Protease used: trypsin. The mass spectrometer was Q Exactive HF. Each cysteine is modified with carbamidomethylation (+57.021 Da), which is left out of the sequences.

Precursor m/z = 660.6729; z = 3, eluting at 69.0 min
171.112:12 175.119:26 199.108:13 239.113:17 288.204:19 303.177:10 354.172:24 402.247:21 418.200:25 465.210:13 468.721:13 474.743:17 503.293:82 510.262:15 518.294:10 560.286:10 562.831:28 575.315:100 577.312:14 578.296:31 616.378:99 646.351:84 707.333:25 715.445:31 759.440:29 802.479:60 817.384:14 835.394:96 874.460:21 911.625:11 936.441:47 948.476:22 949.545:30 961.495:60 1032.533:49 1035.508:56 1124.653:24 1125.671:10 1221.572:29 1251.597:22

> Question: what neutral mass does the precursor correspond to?
1978.997 Da, which is the difference m/z − 1.00728 multiplied by 3.

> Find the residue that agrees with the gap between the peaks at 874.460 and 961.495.
The residue mass of serine (S) is 87.032, which matches the gap of 87.035.

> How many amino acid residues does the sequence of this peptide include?
It has 18 residues.

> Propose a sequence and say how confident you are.
HTPEIEQIASDLAGTELR - high

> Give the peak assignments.
171.11: internal TP-CO
175.12: y1
199.11: internal TP
239.11: b2
288.20: y2
354.17: b6^2
418.20: b7^2
465.21: b4
474.74: b8^2
510.26: b9^2
518.29: y4
560.29: b5-H2O
575.32: y5
578.30: b5
646.35: y6
707.33: b6
759.44: y7
817.38: b7-H2O
835.39: b7
874.46: y8
948.48: b8
961.50: y9
1032.53: y10
1221.57: b11

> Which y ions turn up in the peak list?
y1, y2, y4, y5, y6, y7, y8, y9 and y10.

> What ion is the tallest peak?
m/z 575.315 is due to y5, that is, the last 5 residues (GTELR), charge 1+.

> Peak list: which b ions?
b2, b4, b5, b6, b7, b8, b9 and b11.

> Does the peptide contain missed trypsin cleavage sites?
The peptide contains none.